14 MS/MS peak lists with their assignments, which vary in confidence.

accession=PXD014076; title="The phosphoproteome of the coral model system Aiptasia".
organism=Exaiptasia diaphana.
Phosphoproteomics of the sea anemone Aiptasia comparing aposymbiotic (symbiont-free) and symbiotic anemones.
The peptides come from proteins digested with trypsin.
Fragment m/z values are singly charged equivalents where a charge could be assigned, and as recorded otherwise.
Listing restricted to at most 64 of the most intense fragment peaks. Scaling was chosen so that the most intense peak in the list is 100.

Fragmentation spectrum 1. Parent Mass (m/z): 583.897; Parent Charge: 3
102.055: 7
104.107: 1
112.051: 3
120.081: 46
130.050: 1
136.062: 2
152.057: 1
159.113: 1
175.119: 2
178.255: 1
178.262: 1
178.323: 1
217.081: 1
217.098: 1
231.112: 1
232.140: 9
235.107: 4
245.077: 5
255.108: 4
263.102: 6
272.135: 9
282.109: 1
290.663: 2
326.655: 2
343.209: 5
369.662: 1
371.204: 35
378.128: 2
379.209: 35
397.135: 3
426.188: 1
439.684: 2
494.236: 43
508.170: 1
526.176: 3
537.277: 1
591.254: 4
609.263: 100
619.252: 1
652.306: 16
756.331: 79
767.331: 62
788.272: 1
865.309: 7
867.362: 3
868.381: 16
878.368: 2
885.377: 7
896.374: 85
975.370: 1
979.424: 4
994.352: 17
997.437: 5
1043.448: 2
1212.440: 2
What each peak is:
175.119,y1 +R
232.140,y2 +G
379.209,y3 +F
494.236,y4 +D
609.263,y5 +D
756.331,y6 +F
885.377,y7 +E
272.135,b2 +DR
371.204,b3 +V
865.309,b7
994.352,b8 +E
591.254,y5-H2O
369.662,y6-H2O++
867.362,y7-H2O
255.108,b2-NH3
537.277,b5-H3PO4
652.306,b6-H3PO4
326.655,b6-H3PO4++
767.331,b7-H3PO4
896.374,b8-H3PO4
1043.448,b9-H3PO4
343.209,a3
217.081,internal DE-CO
235.107,internal FD-CO
245.077,internal DE
263.102,internal FD
378.128,internal FDD
102.055,imm E
120.081,imm F
Sequence: DRVPS(ph)DDEFDDFGR (near certain, 99%)
Mods: phosphorylation on S5 | Monoisotopic mass: 1748.6679 Da | Intensity explained: 90% | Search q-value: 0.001 | Neutral mass: 1748.669 Da

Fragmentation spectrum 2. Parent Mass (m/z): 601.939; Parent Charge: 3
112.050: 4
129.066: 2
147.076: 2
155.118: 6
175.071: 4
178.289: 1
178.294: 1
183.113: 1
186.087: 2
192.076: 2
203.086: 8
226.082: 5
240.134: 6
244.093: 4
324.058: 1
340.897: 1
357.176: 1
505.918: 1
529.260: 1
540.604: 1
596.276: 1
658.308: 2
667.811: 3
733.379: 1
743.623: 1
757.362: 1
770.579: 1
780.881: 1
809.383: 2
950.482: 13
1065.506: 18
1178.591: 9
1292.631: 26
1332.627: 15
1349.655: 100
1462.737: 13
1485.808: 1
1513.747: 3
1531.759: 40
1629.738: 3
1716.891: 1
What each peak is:
950.482,y8
1065.506,y9 +D
1178.591,y10 +I
1292.631,y11 +N
1349.655,y12 +G
1462.737,y13 +I
1629.738,y14 +S(ph)
175.071,b2 +SS
1332.627,y12-NH3
1531.759,y14-H3PO4
244.093,b3-H3PO4
324.058,b3-H2O
357.176,b4-H3PO4
147.076,a2
186.087,internal QG
Sequence: SSS(ph)IGNIDSSQGYRPR (likely, 75%); alternatively S(ph)SSIGNIDSSQGYRPR (long shot, 10%); alternatively SS(ph)SIGNIDSSQGYRPR (long shot, 5%)
From protein: PH domain-containing protein (A0A913YIU6) | Neutral mass: 1802.795 Da

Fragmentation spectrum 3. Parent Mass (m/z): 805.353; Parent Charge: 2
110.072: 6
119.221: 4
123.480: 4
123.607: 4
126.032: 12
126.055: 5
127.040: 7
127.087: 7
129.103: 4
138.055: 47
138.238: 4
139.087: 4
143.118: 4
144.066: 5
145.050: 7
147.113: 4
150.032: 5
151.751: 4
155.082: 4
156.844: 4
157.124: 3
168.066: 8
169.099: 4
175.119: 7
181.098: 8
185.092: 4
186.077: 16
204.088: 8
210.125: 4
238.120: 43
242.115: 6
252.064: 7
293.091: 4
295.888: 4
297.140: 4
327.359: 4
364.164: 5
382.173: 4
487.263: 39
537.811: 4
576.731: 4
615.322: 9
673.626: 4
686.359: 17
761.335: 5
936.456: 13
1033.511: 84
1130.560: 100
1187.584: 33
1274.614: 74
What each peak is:
175.119,y1 +R
487.263,y4 +PSQ
615.322,y5 +Q
686.359,y6 +A
936.456,y8 +SY
1033.511,y9 +P
1130.560,y10 +P
1187.584,y11 +G
1274.614,y12 +S
238.120,b3-H3PO4
382.173,b5-H3PO4
127.087,internal GP-CO
155.082,internal GP
169.099,internal AP
185.092,internal PS
242.115,internal PSG
Sequence: S(ph)APSGPPSYAQPSQR (near certain, 99%)
Mods: phosphorylation on S1 | Monoisotopic mass: 1608.6934 Da | Intensity explained: 67% | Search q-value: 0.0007 | Neutral mass: 1608.691 Da

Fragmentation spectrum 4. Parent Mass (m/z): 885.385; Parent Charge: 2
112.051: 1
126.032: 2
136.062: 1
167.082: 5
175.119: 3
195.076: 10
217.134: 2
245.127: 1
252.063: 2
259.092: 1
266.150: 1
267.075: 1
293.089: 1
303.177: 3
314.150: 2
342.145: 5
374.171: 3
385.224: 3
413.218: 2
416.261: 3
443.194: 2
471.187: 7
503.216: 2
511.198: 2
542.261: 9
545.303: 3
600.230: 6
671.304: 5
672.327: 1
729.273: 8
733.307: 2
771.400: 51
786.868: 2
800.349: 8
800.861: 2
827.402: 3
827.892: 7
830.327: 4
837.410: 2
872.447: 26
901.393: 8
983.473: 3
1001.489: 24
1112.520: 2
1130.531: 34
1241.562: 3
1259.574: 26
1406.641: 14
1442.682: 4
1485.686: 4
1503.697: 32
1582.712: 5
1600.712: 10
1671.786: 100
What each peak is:
175.119,y1 +R
303.177,y2 +Q
416.261,y3 +L
545.303,y4 +E
771.400,y6 +PE
872.447,y7 +T
1001.489,y8 +E
1130.531,y9 +E
1259.574,y10 +E
1406.641,y11 +F
1503.697,y12 +P
267.075,b2 +VS(ph)
511.198,b4 +PF
983.473,y8-H2O
1112.520,y9-H2O
1241.562,y10-H2O
1485.686,y12-H2O
786.868,y13-H3PO4++
266.150,b3-H3PO4
413.218,b4-H3PO4
542.261,b5-H3PO4
671.304,b6-H3PO4
800.349,b7-H3PO4
901.393,b8-H3PO4
217.134,internal PF-CO
245.127,internal PF
259.092,internal EE
374.171,internal PFE
503.216,internal PFEE
733.307,internal PFEEET
Sequence: VS(ph)PFEEETPEELQR (near certain, 99%)
Mods: phosphorylation on S2 | Monoisotopic mass: 1768.7557 Da | Intensity explained: 59% | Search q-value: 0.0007 | From protein: PUM-HD domain-containing protein (A0A913XSC9) | Neutral mass: 1768.755 Da

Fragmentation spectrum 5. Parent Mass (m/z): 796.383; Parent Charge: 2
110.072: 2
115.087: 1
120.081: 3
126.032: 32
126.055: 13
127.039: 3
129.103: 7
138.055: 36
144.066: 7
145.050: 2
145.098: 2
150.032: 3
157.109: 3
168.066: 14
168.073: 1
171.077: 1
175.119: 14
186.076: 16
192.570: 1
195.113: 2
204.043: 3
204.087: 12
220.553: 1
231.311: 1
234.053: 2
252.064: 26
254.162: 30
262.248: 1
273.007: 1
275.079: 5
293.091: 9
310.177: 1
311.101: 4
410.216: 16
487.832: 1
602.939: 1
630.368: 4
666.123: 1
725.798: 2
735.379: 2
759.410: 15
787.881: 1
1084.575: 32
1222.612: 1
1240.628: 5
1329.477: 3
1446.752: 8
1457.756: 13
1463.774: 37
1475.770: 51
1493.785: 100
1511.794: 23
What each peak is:
175.119,y1 +R
630.368,y6
759.410,y7 +E
1084.575,y10 +PLD
254.162,b2 +RP
157.109,y1-H2O
1240.628,y12-H3PO4
410.216,b4-H3PO4
735.379,b7-H3PO4
Sequence: RPSS(ph)PLDEGAQAKR (likely, 80%); alternatively RPS(ph)SPLDEGAQAKR (long shot, 5%)
From protein: Poly(A) polymerase (A0A913XB78) | Neutral mass: 1590.751 Da

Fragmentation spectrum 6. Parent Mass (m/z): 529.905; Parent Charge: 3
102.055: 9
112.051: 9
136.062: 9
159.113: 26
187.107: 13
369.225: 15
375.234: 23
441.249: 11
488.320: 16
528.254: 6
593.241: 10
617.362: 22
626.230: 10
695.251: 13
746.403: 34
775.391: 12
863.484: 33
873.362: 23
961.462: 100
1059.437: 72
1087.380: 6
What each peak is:
375.234,y3 +TVR
488.320,y4 +I
617.362,y5 +E
746.403,y6 +E
626.230,b5
528.254,b5-H3PO4
695.251,b6-H2O
873.362,b8-H3PO4
102.055,imm E
Sequence: RSS(ph)TNSEEEITVR (toss-up, 40%); alternatively RS(ph)STNSEEEITVR (toss-up, 40%); alternatively RSST(ph)NSEEEITVR (long shot, 10%)
Neutral mass: 1586.693 Da

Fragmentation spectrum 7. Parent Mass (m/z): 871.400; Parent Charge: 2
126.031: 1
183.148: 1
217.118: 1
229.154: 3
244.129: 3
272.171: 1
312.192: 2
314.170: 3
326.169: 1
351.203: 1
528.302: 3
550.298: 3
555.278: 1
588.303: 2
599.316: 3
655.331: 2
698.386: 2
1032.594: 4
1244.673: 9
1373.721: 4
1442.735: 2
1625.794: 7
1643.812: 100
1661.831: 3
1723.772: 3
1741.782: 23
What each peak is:
272.171,y2 +PR
1032.594,y9
1244.673,y11 +PD
1373.721,y12 +E
1442.735,y13-H2O
1741.782,p
Sequence: S(ph)NSEPDVFSASIRPR (toss-up, 50%); alternatively SNS(ph)EPDVFSASIRPR (long shot, 35%)
From protein: GDP/GTP exchange factor Sec2 N-terminal domain-containing protein (A0A913X510) | Neutral mass: 1740.785 Da

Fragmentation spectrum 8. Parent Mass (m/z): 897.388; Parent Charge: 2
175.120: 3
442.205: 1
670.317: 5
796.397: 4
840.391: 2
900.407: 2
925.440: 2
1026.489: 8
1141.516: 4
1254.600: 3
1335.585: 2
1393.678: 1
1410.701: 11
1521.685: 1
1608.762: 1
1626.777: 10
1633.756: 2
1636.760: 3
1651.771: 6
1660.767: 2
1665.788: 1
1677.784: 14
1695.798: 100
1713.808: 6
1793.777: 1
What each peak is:
175.120,y1 +R
796.397,y7
925.440,y8 +E
1026.489,y9 +T
1141.516,y10 +D
1254.600,y11 +L
1410.701,y12 +R
1626.777,y14 +TD
1393.678,y12-NH3
1608.762,y14-H2O
442.205,b4-H3PO4
670.317,b6-H3PO4
900.407,b8-H3PO4
1335.585,b12-H3PO4
1521.685,b14-H3PO4
1793.777,p
Sequence: S(ph)TDRLDTESFSNVSR (very likely, 90%); alternatively ST(ph)DRLDTESFSNVSR (long shot, 5%)
Mods: phosphorylation on S1 | Monoisotopic mass: 1792.7629 Da | Intensity explained: 30% | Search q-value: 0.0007 | From protein: Tight junction protein ZO-1-like (A0A913X555) | Neutral mass: 1792.761 Da

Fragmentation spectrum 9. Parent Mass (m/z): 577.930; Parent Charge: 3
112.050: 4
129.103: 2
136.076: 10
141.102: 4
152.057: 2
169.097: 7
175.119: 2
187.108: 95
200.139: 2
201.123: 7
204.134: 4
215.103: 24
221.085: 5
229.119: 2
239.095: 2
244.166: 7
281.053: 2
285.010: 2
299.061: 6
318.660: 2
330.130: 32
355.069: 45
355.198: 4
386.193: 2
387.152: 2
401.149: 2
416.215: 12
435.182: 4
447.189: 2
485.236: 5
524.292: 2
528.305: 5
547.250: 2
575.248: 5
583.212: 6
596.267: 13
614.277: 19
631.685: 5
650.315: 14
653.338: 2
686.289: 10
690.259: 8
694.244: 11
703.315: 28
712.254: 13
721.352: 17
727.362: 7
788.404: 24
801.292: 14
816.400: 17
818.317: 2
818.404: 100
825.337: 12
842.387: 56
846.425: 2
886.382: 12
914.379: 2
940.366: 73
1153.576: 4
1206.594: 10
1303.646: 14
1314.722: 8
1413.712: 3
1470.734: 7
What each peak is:
244.166,y2 +PK
650.315,y5 +YDQ
721.352,y6 +A
818.404,y7 +P
801.292,b6
401.149,b6++
914.379,b7 +L
129.103,y1-H2O
355.198,y3-NH3
1413.712,y12-H3PO4
1470.734,y13-H3PO4
703.315,b6-H3PO4
816.400,b7-H3PO4
886.382,a7
447.189,internal PAYD
575.248,internal PAYDQ
136.076,imm Y
Sequence: YGS(ph)REQLPAYDQPK (near certain, 99%)
Mods: phosphorylation on S3 | Monoisotopic mass: 1730.7665 Da | Intensity explained: 30% | From protein: G-protein coupled receptors family 1 profile domain-containing protein (A0A913X7H3) | Neutral mass: 1730.768 Da

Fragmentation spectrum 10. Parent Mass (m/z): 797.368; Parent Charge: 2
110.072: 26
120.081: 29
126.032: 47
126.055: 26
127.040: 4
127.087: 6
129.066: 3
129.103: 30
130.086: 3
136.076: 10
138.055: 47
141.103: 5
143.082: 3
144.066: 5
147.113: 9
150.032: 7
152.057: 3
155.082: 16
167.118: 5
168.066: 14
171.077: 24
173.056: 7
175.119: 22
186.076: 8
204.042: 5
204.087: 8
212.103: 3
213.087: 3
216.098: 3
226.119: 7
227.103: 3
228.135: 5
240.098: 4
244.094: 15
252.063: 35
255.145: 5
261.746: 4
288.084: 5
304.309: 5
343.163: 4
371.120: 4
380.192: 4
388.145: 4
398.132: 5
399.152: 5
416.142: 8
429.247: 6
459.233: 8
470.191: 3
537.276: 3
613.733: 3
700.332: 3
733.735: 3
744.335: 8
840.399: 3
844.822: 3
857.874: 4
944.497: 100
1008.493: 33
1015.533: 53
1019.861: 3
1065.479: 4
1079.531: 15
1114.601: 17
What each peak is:
175.119,y1 +R
537.276,y4 +QFS
1008.493,y8
1079.531,y9 +A
173.056,b2 +GD
288.084,b3 +D
416.142,b5 +GA
944.497,y8-CH4SO
1015.533,y9-CH4SO
1114.601,y10-CH4SO
398.132,b5-H2O
388.145,a5
120.081,imm F
Sequence: GDDGAVAPQM(ox)VQFSR (near certain, 98%)
Mods: oxidation on M10 | Monoisotopic mass: 1592.7253 Da | Intensity explained: 39% | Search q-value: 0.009 | From protein: Fibrillar collagen NC1 domain-containing protein (A0A913YIW6) | Neutral mass: 1592.721 Da

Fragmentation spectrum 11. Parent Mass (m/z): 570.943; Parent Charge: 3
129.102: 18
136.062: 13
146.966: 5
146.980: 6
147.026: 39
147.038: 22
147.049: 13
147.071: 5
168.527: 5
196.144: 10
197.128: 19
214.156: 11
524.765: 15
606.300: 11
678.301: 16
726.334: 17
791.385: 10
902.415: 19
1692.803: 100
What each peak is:
678.301,y4
524.765,y7++ +KEL
606.300,y8++ +Y
791.385,b6
726.334,y10-H2O++
902.415,b7-H2O
214.156,a2
Sequence: QIEEYKELY(ph)FLR (very likely, 90%)
Mods: phosphorylation on Y9 | Monoisotopic mass: 1709.8066 Da | Intensity explained: 28% | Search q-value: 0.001 | From protein: receptor protein-tyrosine kinase (A0A913YR42) | Neutral mass: 1709.807 Da

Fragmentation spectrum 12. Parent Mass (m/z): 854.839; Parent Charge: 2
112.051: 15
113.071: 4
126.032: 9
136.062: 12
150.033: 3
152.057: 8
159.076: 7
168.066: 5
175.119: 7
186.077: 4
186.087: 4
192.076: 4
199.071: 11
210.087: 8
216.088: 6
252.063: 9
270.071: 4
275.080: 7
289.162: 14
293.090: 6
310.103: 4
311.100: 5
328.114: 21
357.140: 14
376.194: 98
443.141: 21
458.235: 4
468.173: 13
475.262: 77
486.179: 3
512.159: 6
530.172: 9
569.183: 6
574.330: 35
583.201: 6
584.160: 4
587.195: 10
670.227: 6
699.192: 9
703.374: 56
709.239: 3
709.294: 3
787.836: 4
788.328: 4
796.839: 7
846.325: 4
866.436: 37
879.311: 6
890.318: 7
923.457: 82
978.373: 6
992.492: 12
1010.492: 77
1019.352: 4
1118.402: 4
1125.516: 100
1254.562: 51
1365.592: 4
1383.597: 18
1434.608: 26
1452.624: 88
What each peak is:
175.119,y1 +R
289.162,y2 +N
376.194,y3 +S
475.262,y4 +V
574.330,y5 +V
703.374,y6 +E
866.436,y7 +Y
923.457,y8 +G
1010.492,y9 +S
1125.516,y10 +D
1254.562,y11 +E
1383.597,y12 +E
159.076,b2 +AS
584.160,b5 +S(ph)EE
699.192,b6 +D
458.235,y4-NH3
1365.592,y12-H2O
1452.624,y13-H3PO4
357.140,b4-H3PO4
486.179,b5-H3PO4
846.325,p-NH3++
Sequence: ASS(ph)EEDSGYEVVSNR (very likely, 95%)
Mods: phosphorylation on S3 | Monoisotopic mass: 1707.6625 Da | Intensity explained: 72% | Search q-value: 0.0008 | From protein: PH domain-containing protein (A0A913XBG1) | Neutral mass: 1707.663 Da

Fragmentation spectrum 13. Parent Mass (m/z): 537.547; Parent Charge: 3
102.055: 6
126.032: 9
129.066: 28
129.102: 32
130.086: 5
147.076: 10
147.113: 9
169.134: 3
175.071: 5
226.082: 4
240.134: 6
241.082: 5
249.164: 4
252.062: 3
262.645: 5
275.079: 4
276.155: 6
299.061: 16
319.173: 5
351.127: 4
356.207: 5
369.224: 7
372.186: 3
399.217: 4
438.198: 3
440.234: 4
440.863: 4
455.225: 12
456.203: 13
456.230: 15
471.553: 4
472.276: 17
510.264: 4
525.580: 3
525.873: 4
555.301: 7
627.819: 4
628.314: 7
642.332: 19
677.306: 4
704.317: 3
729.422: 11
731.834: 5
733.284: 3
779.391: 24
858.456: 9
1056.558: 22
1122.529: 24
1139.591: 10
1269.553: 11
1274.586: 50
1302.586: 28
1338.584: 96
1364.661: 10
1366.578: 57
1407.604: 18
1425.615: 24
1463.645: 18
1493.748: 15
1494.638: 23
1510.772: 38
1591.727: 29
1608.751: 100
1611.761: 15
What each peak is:
319.173,y3 +SGR
456.230,y4 +H
555.301,y5 +V
642.332,y6 +S
779.391,y7 +H
1122.529,y10 +DEV
1269.553,y11 +M(ox)
175.071,b2 +SS
1338.584,y12-H3PO4
1425.615,y13-H3PO4
147.076,a2
102.055,imm E
Sequence: SSS(ph)M(ox)DEVHSVHSGR (likely, 75%); alternatively S(ph)SSM(ox)DEVHSVHSGR (long shot, 15%); alternatively SS(ph)SM(ox)DEVHSVHSGR (long shot, 10%)
Neutral mass: 1609.619 Da

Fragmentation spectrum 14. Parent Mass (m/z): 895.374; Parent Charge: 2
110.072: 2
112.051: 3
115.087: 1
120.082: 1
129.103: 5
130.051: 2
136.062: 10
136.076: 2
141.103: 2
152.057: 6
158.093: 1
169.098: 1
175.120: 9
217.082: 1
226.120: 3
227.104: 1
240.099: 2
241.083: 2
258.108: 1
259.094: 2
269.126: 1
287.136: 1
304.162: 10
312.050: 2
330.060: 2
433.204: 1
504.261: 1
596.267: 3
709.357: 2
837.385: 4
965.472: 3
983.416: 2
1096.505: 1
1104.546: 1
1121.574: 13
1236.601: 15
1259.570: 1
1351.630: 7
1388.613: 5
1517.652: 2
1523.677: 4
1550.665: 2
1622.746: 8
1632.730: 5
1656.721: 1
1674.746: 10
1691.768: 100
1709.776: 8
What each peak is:
175.120,y1 +R
304.162,y2 +E
433.204,y3 +E
596.267,y4 +Y
709.357,y5 +L
965.472,y7 +QQ
1121.574,y8 +R
1236.601,y9 +D
1351.630,y10 +D
1523.677,y12 +GD
1622.746,y13 +V
158.093,y1-NH3
287.136,y2-NH3
1104.546,y8-NH3
169.098,b2-H3PO4
226.120,b3-H3PO4
983.416,b9-H3PO4
1096.505,b10-H3PO4
1259.570,b11-H3PO4
1388.613,b12-H3PO4
1517.652,b13-H3PO4
136.076,imm Y
Sequence: S(ph)VGDDDRQQLYEER (near certain, 99%)
Mods: phosphorylation on S1 | Monoisotopic mass: 1788.7316 Da | Intensity explained: 35% | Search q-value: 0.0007 | Neutral mass: 1788.733 Da